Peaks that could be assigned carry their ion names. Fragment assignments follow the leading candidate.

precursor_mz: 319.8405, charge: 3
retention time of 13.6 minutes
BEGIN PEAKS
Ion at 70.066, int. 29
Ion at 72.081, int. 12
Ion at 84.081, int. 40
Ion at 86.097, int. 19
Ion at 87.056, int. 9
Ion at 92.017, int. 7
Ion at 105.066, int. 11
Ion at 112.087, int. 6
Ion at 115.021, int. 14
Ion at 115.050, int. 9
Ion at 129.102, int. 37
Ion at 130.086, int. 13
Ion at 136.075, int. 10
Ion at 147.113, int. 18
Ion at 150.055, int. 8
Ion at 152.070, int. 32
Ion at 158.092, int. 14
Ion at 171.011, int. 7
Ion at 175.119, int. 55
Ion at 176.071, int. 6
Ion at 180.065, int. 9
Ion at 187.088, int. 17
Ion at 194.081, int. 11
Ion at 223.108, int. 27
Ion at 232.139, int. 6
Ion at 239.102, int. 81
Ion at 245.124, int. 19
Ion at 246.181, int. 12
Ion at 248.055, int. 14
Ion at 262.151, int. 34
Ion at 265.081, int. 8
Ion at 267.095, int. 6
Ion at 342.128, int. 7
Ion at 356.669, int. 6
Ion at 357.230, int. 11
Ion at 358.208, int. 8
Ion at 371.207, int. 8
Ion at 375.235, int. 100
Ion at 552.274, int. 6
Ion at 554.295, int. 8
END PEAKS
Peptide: unknown
Observed mass: 956.500 Da

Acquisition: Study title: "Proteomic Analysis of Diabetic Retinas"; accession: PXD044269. The sample analysed here came from Mus musculus. Conditions of this sample: strain: C57BL/6J; material: retina; extract: global proteome (no glycan enrichment). The enzyme used for digestion was trypsin. For these measurements the instrument was LTQ Orbitrap Velos and fragmentation was done by HCD.